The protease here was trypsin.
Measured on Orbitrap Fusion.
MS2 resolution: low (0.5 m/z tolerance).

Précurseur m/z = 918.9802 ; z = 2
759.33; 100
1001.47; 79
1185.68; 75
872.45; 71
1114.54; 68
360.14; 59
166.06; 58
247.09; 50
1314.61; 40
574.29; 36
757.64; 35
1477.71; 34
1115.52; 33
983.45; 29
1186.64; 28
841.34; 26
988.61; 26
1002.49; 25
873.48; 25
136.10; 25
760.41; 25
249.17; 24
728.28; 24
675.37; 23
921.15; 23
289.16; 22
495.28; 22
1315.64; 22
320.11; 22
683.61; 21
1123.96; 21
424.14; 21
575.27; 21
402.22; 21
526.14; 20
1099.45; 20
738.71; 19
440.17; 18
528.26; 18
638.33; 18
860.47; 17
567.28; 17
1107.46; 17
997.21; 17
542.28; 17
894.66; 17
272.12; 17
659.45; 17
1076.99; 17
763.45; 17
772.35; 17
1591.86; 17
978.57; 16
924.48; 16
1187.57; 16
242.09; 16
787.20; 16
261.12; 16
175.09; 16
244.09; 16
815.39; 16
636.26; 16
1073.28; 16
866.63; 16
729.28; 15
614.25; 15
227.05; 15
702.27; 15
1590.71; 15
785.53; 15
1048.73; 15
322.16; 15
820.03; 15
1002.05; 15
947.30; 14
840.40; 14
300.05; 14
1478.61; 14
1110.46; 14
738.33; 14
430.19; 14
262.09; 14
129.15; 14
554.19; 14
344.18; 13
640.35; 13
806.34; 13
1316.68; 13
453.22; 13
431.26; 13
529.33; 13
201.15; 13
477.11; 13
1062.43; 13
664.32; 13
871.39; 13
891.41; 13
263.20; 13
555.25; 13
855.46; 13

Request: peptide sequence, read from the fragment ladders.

The precursor ion at m/z 918.9802 carries charge 2+, so its neutral mass is 1835.946 Da.

Starting from water plus a proton (19.018), the y series reads from the C-terminus:
y1 175.09: +156.07 = R
y2 289.16: +114.07 = N
y3 402.22: +113.06 = L/I
y5 574.29: +172.07 = maybe A + T, or D + G; order not shown
y6 702.27: +127.98 = K/Q
y7 759.33: +57.06 = G
y8 872.45: +113.12 = L/I
y9 1001.47: +129.02 = E
y10 1114.54: +113.07 = L/I
y11 1185.68: +71.14 = A
y12 1314.61: +128.93 = E
y13 1477.71: +163.10 = Y
y14 1590.71: +113.00 = L/I
Taking the last y ion from MH+ leaves 246.24 = maybe D + M, or F + V, or M(+15.99) + V; order not shown

b ladder, starting at 1.007 for a proton, read from the N-terminus:
b2 247.09: +246.08 = maybe D + M, or F + V, or M(+15.99) + V; order not shown
b3 360.14: +113.05 = L/I

So far the sequence reads {246.08}LYEALELG(K/Q){172.07}LNR, with masses in place of the unread parts. Read L as L or I.

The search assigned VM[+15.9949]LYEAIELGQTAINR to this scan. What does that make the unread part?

The gap of 246.08 is VM[+15.9949], calculated 246.104.
The gap of 172.07 is TA, calculated 172.085.
Peptide mass: 1835.945 Da (calculated).

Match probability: 0.99
Annotated peaks: [(175.09, "y1"), (289.16, "y2"), (402.22, "y3"), (574.29, "y5"), (702.27, "y6"), (759.33, "y7"), (872.45, "y8"), (1001.47, "y9"), (1114.54, "y10"), (1185.68, "y11"), (1314.61, "y12"), (1477.71, "y13"), (1590.71, "y14"), (247.09, "b2"), (360.14, "b3"), (272.12, "y2-NH3"), (855.46, "y8-NH3"), (983.45, "y9-H2O"), (495.28, "a4"), (136.10, "imm. Y"), (760.41, "y7 iso1"), (873.48, "y8 iso1"), (1115.52, "y10 iso1"), (1186.64, "y11 iso1"), (1315.64, "y12 iso1"), (1478.61, "y13 iso1"), (1591.86, "y14 iso1")]